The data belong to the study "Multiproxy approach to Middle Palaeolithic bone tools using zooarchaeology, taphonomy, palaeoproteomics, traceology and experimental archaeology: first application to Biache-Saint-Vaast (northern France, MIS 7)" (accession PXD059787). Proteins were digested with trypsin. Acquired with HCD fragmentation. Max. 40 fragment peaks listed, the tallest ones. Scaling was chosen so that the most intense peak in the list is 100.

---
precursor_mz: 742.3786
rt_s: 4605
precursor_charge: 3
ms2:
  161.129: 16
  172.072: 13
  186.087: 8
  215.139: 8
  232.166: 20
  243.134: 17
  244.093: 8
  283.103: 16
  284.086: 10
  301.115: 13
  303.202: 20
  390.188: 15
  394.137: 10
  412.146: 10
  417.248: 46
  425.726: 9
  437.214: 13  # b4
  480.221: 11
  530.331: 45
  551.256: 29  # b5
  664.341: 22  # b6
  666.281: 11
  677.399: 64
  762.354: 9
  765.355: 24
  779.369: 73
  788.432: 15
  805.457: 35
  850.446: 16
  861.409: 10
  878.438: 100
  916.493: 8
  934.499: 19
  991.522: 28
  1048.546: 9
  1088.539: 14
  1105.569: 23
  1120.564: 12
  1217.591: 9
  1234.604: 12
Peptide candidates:
* LGEHNIEVLEGNEQFINAAK: low
Observed mass: 2224.114 Da